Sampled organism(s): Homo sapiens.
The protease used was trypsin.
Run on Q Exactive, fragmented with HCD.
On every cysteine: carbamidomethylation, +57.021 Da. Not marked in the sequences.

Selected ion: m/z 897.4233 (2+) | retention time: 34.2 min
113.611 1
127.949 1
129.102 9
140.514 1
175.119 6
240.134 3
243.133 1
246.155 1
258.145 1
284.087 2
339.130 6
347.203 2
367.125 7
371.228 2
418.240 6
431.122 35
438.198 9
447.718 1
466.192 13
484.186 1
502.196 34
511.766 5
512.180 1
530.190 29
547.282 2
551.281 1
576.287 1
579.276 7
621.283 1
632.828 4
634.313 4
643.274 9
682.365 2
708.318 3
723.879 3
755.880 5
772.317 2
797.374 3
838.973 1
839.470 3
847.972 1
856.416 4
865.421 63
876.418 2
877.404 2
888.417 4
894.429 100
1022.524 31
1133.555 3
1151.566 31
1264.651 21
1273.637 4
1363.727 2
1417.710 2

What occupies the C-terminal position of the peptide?
R, that is, arginine.

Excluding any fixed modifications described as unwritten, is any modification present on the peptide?
Yes, the peptide carries cyclisation to pyroglutamate on the N-terminus and oxidation on M4.

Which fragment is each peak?
| m/z | ion |
|---|---|
| 175.12 | y1 +R |
| 246.16 | y2 +A |
| 347.20 | y3 +T |
| 418.24 | y4 +A |
| 547.28 | y5 +E |
| 634.31 | y6 +S |
| 797.37 | y7 +Y |
| 894.43 | y8 +P |
| 447.72 | y8 2+ |
| 1022.52 | y9 +K |
| 511.77 | y9 2+ |
| 1151.57 | y10 +E |
| 576.29 | y10 2+ |
| 1264.65 | y11 +L |
| 632.83 | y11 2+ |
| 1363.73 | y12 +V |
| 682.37 | y12 2+ |
| 755.88 | y13 2+ +M[Oxidation] |
| 284.09 | b3 +[Gln->pyro-Glu]-QGD |
| 431.12 | b4 +M[Oxidation] |
| 530.19 | b5 +V |
| 643.27 | b6 +L |
| 772.32 | b7 +E |
| 876.42 | y8-H2O |
| 877.40 | y8-NH3 |
| 1133.56 | y10-H2O |
| 723.88 | y13-CH4SO 2+ |
| 367.13 | b4-CH4SO |
| 466.19 | b5-CH4SO |
| 512.18 | b5-H2O |
| 579.28 | b6-CH4SO |
| 708.32 | b7-CH4SO |
| 502.20 | a5 |
| 865.42 | prec-CH4SO 2+ |
| 888.42 | prec-H2O 2+ |
| 240.13 | int EK-H2O |
| 243.13 | int LE |
| 258.15 | int EK |
| 371.23 | int LEK |

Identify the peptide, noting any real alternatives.
[Gln->pyro-Glu]-QGDM[Oxidation]VLEKPYSEATAR [0.99]

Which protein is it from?
Mitochondrial inner membrane m-AAA protease component AFG3L2 (AFG3L2, Q9Y4W6), residues 680 to 695.

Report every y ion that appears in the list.
y1, y2, y3, y4, y5, y6, y7, y8, y9, y10, y11, y12 and y13.

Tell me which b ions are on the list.
b3, b4, b5, b6 and b7.

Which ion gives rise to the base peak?
At m/z 894.429 the ion is y8, which denotes the last 8 residues (PYSEATAR), charge 1+.